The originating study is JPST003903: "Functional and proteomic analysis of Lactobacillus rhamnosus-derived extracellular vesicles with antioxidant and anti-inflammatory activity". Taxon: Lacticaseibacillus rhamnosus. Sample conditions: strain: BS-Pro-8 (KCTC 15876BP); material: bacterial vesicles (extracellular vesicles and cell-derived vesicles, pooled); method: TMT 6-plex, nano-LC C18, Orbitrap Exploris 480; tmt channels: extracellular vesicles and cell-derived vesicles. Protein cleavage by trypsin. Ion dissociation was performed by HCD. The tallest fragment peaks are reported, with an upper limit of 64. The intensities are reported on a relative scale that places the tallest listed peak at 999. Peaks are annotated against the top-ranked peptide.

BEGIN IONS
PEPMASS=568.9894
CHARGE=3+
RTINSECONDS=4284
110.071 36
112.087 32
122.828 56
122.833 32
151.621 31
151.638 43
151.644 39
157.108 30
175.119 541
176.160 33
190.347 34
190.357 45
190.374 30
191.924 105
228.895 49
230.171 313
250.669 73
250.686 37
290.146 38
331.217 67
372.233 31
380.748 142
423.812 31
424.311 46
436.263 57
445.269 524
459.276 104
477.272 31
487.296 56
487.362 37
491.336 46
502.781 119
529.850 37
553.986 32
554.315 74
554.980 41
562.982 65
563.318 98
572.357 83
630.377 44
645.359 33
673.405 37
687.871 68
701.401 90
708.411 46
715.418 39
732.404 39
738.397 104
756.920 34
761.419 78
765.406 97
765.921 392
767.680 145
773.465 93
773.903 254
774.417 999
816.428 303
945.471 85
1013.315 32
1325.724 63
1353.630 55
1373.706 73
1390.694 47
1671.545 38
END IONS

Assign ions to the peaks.
175.119: y1, 290.146: y2, 380.748: y4 2+, 445.269: y5 2+, 502.781: y6 2+, 687.871: y9 2+, 331.217: b1, 459.276: b2, 572.357: b3, 701.401: b4, 816.428: b5, 945.471: b6, 708.411: b8 2+, 765.921: b9 2+, 157.108: y1-H2O, 630.377: y3-NH3, 372.233: y4-NH3 2+, 436.263: y5-H2O 2+, 756.920: b9-H2O 2+, 673.405: a4, 562.982: prec-H2O 3+, 563.318: prec-NH3 3+, 715.418: internal DELK(tmt), 112.087: imm(R-NH3), 230.171: cleaved tag

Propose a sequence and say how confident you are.
(tmt)-TQLEDELK(tmt)DR - 0.99

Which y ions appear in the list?
y1, y2, y4, y5, y6 and y9.